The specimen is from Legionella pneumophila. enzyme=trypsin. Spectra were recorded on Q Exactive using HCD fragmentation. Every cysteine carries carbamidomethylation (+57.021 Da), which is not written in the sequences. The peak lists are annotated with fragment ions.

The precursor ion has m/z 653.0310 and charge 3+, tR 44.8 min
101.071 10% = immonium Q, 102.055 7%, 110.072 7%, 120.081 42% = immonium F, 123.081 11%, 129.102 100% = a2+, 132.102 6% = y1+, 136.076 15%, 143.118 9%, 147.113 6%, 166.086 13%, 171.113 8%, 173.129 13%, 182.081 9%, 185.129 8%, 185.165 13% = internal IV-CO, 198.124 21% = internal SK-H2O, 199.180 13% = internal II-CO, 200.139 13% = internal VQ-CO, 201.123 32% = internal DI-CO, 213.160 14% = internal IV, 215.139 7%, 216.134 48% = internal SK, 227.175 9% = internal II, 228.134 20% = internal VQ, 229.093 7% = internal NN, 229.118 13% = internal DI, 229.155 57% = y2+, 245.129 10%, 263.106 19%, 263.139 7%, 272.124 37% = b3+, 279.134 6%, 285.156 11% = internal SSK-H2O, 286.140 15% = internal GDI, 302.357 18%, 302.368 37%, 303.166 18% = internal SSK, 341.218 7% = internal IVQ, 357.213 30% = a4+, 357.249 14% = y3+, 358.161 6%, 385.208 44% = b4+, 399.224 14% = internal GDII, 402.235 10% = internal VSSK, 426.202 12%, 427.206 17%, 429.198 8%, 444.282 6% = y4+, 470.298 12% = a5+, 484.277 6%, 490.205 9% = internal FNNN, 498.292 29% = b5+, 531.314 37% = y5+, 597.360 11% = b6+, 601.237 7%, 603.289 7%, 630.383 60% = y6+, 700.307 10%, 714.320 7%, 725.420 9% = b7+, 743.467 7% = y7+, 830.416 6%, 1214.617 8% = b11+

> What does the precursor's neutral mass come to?
1956.071 Da, the result of (m/z minus 1.00728) times 3.

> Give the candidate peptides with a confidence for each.
VGDIIVQFNNNIVSSKPL
Reliability: very high, 99%
Alternatives: none found